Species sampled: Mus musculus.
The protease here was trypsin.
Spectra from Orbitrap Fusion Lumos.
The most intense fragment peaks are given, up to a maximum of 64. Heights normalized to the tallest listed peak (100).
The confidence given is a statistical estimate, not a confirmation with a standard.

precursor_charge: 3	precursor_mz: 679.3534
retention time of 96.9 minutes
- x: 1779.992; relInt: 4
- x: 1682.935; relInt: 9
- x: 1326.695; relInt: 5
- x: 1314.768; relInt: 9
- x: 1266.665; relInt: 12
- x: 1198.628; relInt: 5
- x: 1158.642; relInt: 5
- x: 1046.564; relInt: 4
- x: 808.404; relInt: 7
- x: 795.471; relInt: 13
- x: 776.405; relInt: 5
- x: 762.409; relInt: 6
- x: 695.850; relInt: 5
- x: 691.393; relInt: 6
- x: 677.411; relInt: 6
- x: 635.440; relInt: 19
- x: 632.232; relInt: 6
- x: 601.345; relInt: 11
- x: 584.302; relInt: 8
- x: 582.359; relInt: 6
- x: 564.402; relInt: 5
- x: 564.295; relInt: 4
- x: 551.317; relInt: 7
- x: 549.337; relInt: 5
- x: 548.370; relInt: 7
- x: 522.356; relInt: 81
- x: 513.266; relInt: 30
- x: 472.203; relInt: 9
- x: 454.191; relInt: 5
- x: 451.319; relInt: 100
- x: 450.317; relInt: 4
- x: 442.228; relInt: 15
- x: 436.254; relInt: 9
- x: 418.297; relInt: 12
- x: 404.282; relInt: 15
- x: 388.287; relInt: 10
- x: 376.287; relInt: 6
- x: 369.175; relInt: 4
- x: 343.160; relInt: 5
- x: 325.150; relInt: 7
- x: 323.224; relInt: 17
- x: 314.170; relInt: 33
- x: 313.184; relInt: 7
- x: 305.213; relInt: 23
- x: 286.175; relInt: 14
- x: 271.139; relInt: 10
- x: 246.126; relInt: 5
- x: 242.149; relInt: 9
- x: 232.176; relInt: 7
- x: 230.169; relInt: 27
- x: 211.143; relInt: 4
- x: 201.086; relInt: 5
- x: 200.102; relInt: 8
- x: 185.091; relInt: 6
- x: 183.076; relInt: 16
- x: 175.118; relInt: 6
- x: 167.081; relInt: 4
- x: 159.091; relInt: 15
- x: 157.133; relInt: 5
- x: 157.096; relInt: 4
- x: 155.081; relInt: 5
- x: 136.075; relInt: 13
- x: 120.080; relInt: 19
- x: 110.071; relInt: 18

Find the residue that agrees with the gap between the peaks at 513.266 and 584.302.
A gap of 71.036 fits alanine (A), residue mass 71.037.

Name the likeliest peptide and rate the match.
[+42.0106]-SAIQAAWPSGTEC[+57.0215]IAK[+304.2071], probability 99%

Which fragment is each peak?
y1+ 451.32; y2+ 522.36; b3+ 314.17; b5+ 513.27; whole tag 305.21; y3+ 635.44; b2-H2O+ 183.08; imm W 159.09; b4+ 442.23; a3+ 286.18; y4+ 795.47; y9+ 1266.67; QAA internal 271.14; IQ internal 242.15; PSGTE internal 472.20; b6+ 584.30; QA internal 200.10; AIQ internal 313.18; PS internal 185.09; PSGTEC[+57.0215] internal 632.23; PSGT internal 343.16; b2+ 201.09; PS-H2O internal 167.08; PS-CO internal 157.10

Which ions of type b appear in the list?
b2, b3, b4, b5 and b6.

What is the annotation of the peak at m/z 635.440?
Peak m/z 635.440 -> y3+: the last 3 residues (IAK), charge 1+.

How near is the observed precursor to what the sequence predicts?
The calculated value is m/z 679.3529, and the resulting error is +0.7 ppm.

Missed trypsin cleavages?
No.